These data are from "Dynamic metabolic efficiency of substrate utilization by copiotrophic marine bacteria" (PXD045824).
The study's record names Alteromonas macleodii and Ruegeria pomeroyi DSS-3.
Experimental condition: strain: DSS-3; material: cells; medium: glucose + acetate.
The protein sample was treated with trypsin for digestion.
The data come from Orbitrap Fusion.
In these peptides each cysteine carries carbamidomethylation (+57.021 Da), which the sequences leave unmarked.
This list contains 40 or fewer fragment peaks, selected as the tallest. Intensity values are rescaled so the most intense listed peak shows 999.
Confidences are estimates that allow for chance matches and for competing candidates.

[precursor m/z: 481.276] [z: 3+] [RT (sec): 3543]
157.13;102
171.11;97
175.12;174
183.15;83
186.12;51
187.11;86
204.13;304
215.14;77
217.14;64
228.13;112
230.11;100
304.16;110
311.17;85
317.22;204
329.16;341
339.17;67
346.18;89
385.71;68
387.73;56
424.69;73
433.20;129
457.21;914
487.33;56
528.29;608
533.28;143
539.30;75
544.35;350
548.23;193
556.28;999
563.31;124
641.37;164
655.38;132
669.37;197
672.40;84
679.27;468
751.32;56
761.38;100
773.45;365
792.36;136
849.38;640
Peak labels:
int(GL)	171.11
y2-H2O+	186.12
y2-NH3+	187.11
y2+	204.13
int(IT)	215.14
int(QV)	228.13
int(TQ)	230.11
y3+	317.22
b3+	329.16
b7++	385.71
b4+	457.21
y5+	487.33
a5+	528.29
y6+	544.35
b5+	556.28
a6+	641.37
y7-NH3+	655.38
b6+	669.37
y7+	672.40
y8+	773.45
Likeliest peptide: RGDQVITQGGLIGK - near certain, 99%
PTMs: none | Matched intensity: 64% | Bonds covered: 9 of 13 | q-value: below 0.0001 | Protein match: Sec translocon accessory complex subunit YajC (yajC, Q5LR10) | Protein's organism: Ruegeria pomeroyi | Residues the ladder does not order: R1-D3, G10-L11, G13-K14